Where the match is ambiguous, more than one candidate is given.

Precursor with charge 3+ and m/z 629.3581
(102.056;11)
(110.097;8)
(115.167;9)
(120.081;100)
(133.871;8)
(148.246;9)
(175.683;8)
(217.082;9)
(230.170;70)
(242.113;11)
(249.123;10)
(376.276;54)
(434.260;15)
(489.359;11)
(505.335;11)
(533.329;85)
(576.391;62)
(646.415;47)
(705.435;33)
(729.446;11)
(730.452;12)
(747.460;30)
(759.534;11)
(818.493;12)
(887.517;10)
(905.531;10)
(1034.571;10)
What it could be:
1) [TMT6plex]-FGVITASEFESLK[TMT6plex] [0.99]
Mods: a TMT 6/10/11-plex tag on the N-terminus and a TMT 6/10/11-plex tag on K13
Mass error: -4.1 ppm
Intensity explained: 88%
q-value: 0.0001
Protein match: Apolipoprotein Bb, tandem duplicate 1 isoform X1 (apobb.1, A0A8M2B7H0)
Location: 3023-3035
Taxon: Danio rerio
Labelled peaks: 102.056 immonium E; 120.081 immonium F; 217.082 int SE; 230.170 cleaved tag; 376.276 y1; 434.260 b2; 489.359 y2; 505.335 a3; 533.329 b3; 576.391 y3; 646.415 b4; 705.435 y4; 729.446 b5-H2O; 747.460 b5; 818.493 b6; 887.517 b7-H2O; 905.531 b7; 1034.571 b8

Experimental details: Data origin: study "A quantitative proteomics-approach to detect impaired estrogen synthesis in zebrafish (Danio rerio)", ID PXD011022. Taxonomy: Danio rerio. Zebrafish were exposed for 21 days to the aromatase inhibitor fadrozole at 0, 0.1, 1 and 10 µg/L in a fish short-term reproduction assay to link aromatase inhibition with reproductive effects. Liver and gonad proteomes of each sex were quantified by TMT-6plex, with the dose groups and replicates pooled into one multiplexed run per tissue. Conditions of this sample: material: liver; time: 21 days exposure. Proteolysis was carried out with trypsin. Source instrument: Q Exactive.